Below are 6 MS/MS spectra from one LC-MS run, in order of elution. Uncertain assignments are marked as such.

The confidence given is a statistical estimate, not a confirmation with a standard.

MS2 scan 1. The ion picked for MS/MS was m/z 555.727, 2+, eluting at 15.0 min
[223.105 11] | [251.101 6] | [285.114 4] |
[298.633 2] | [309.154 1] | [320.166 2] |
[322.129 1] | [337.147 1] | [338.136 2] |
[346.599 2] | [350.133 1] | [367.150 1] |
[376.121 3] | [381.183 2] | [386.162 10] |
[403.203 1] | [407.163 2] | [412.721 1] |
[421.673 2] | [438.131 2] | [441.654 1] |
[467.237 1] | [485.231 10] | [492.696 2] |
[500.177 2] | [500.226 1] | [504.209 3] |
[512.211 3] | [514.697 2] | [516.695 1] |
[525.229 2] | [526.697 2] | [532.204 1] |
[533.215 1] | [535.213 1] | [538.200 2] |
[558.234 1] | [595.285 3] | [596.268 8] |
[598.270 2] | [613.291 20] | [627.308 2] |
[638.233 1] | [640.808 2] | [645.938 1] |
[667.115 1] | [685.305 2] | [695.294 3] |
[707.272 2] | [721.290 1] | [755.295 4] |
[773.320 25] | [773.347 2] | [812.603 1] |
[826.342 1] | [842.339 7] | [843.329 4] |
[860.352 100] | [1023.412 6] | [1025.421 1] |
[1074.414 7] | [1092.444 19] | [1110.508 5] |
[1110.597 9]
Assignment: SYSC[+57.0215]QVTHE
Confidence: near certain
Observed mass: 1109.439 Da
Annotation:
- 223.11: a2
- 251.10: b2
- 285.11: y2
- 298.63: y5-NH3++
- 338.14: b3
- 386.16: y3
- 421.67: y7-H2O++
- 485.23: y4
- 512.21: y8++
- 595.29: y5-H2O
- 596.27: y5-NH3
- 613.29: y5
- 707.27: b6-H2O
- 773.32: y6
- 826.34: b7
- 842.34: y7-H2O
- 843.33: y7-NH3
- 860.35: y7
- 1023.41: y8

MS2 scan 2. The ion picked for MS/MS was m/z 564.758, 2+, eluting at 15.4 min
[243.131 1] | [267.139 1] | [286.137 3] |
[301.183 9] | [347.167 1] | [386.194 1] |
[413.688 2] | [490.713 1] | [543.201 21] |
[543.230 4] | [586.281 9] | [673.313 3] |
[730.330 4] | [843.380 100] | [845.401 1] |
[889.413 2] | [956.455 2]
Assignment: DGIP[+15.9949]GSP[+15.9949]GDPGK
Confidence: likely
Observed mass: 1127.501 Da
Annotation:
- 286.14: b3
- 301.18: y3
- 413.69: y9-NH3++
- 543.20: int. P[+15.9949]GSP[+15.9949]GD
- 543.23: b6
- 586.28: y6
- 673.31: y7
- 730.33: y8
- 843.38: y9
- 956.46: y10

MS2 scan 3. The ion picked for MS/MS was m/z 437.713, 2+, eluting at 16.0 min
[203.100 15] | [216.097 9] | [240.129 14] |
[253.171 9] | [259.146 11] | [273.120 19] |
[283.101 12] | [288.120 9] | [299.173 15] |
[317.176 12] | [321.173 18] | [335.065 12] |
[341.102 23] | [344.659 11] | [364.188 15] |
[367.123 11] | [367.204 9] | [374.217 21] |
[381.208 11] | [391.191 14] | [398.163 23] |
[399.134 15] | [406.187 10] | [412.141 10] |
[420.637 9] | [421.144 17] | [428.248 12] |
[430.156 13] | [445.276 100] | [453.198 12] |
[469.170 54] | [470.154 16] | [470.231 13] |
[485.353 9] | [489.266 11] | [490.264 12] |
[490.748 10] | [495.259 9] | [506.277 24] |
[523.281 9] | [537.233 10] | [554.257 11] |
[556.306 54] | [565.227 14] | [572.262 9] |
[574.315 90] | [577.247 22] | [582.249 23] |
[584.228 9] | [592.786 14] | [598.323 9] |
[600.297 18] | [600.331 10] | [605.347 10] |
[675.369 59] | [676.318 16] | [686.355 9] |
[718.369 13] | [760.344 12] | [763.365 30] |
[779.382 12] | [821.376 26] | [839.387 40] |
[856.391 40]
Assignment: [+27.9949]-GNTEGLQK
Confidence: long shot
Observed mass: 873.411 Da
Annotation:
- 273.12: a3
- 283.10: b3-H2O
- 288.12: int. TEG
- 299.17: int. GLQ
- 412.14: b4-H2O
- 428.25: y4-NH3
- 430.16: b4
- 445.28: y4
- 469.17: b5-H2O
- 470.15: b5-NH3
- 556.31: y5-H2O
- 574.32: y5
- 582.25: b6-H2O
- 675.37: y6

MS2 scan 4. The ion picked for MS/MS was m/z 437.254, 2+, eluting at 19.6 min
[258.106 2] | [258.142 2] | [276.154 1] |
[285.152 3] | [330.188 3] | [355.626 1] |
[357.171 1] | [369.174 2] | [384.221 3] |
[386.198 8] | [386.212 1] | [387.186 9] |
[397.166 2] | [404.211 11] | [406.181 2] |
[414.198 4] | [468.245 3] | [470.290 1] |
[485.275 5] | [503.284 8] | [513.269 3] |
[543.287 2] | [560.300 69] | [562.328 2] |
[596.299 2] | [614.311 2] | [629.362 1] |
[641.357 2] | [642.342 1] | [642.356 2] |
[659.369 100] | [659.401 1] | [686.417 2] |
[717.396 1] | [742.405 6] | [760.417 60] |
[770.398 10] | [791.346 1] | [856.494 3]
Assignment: LTVGVQEK
Confidence: near certain
Source protein: Apolipoprotein A-IV (Apoa4, P06728)
Organism: Mus musculus
Observed mass: 872.493 Da
Annotation:
- 258.11: int. QE
- 258.14: y2-H2O
- 276.15: y2
- 285.15: int. GVQ
- 330.19: y6++
- 384.22: int. VGVQ
- 386.20: y3-H2O
- 387.19: y3-NH3
- 404.21: y3
- 414.20: int. GVQE
- 470.29: b5
- 503.28: y4
- 560.30: y5
- 641.36: y6-H2O
- 642.34: y6-NH3
- 659.37: y6
- 742.41: y7-H2O
- 760.42: y7

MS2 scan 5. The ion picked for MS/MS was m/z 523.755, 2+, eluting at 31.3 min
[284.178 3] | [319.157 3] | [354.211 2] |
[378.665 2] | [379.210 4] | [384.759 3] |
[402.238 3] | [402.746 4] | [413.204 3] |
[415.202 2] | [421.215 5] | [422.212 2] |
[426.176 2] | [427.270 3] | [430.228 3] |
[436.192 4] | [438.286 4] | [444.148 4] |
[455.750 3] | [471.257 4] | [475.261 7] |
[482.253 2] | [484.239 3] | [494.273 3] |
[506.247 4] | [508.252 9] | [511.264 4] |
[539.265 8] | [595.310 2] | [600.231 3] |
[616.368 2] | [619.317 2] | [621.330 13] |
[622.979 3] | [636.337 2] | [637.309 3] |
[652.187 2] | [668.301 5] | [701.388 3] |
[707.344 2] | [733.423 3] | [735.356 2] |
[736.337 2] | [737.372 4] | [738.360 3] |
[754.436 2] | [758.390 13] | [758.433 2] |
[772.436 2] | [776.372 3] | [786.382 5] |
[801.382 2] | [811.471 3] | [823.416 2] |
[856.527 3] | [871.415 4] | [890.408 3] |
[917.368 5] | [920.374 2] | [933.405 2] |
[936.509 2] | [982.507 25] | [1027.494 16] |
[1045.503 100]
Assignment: [+27.9949]-LM[+15.9949]HLEFGR
Confidence: likely
Observed mass: 1045.495 Da
Annotation:
- 379.21: y3
- 426.18: b3
- 475.26: b4-CH4SO
- 508.25: y4
- 511.26: a4
- 539.27: b4
- 621.33: y5
- 668.30: b5
- 758.39: y6

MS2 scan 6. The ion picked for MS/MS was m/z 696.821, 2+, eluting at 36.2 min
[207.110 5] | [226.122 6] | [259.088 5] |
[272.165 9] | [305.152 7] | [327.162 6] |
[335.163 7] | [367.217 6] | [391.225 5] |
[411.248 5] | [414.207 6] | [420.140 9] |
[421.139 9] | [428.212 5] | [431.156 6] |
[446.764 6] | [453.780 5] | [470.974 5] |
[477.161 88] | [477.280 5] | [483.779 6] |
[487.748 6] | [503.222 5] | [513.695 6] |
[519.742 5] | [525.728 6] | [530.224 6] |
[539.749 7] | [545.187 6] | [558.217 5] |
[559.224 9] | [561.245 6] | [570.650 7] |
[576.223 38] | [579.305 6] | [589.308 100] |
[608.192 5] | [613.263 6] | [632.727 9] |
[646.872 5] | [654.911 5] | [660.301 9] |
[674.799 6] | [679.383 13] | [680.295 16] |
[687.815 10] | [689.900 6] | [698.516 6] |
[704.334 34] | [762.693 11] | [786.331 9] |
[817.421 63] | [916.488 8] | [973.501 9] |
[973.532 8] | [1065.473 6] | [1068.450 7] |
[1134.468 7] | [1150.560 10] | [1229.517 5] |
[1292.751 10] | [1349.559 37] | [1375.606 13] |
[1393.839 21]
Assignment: [+27.9949]-FEDGVLDPGYPR
Confidence: toss-up
Observed mass: 1391.627 Da
Annotation:
- 420.14: b3
- 477.16: b4
- 558.22: b5-H2O
- 576.22: b5
- 589.31: y5
- 687.82: p-H2O++
- 704.33: y6
- 786.33: b7-H2O
- 817.42: y7
- 916.49: y8
- 973.50: y9

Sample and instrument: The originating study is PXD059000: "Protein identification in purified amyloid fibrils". This sample is of Mus musculus origin. Protein cleavage by trypsin. The mass spectrometer used for acquisition was timsTOF Pro 2.